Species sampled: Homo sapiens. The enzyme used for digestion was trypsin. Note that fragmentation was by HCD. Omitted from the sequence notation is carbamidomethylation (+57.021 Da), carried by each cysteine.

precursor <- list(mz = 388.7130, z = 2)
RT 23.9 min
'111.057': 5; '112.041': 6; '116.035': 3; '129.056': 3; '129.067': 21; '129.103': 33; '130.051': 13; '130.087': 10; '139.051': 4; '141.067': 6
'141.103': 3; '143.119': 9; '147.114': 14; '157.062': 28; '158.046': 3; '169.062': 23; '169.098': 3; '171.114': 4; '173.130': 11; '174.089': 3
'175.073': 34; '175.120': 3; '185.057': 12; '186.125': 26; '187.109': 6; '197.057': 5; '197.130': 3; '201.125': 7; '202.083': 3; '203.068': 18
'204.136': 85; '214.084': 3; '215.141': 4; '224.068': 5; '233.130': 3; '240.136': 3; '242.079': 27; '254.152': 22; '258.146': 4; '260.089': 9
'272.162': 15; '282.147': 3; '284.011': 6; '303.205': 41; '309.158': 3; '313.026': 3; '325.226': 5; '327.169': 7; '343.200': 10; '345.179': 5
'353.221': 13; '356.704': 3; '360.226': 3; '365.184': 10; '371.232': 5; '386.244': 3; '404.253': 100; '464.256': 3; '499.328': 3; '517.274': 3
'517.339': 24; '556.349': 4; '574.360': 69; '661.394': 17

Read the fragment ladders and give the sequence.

Since the precursor at m/z 388.7130 has charge 2+, its neutral mass is 775.411 Da.

The y-ion series, read from the C-terminus, with a start of 19.018 (water plus a proton):
y1 147.114: +128.096 = K
y2 204.136: +57.022 = G
y3 303.205: +99.069 = V
y4 404.253: +101.048 = T
y5 517.339: +113.086 = L/I
y6 574.360: +57.021 = G
y7 661.394: +87.034 = S
Beyond the last y ion, up to the whole peptide (MH+): 115.02 = maybe D

b ladder from the N-terminus, baseline proton = 1.007:
b2 203.068: +202.061 = a gap consistent with A + M, or D + S
b3 260.089: +57.021 = G

Together the steps give {115.02}SGLTVGK, with each open stretch written as its mass. Each L may be isoleucine.

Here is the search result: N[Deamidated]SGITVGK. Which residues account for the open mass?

- N[Deamidated]: calculated 115.027, observed 115.02
Its calculated mass is 775.408 Da, and the precursor gives 775.411.

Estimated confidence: 99%
Peak assignments:
129.103: y(1)-H2O+
130.087: y(1)-NH3+
143.119: int(GI-CO)
147.114: y(1)+
171.114: int(GI)
173.130: int(TV-CO)
175.073: a(2)+
185.057: b(2)-H2O+
186.125: y(2)-H2O+
187.109: y(2)-NH3+
197.130: int(IT-H2O)
201.125: int(TV)
203.068: b(2)+
204.136: y(2)+
215.141: int(IT)
240.136: int(SGI-H2O)
242.079: b(3)-H2O+
254.152: int(GIT-H2O)
258.146: int(SGI)
260.089: b(3)+
272.162: int(GIT)
303.205: y(3)+
371.232: int(GITV)
386.244: y(4)-H2O+
404.253: y(4)+
499.328: y(5)-H2O+
517.339: y(5)+
556.349: y(6)-H2O+
574.360: y(6)+
661.394: y(7)+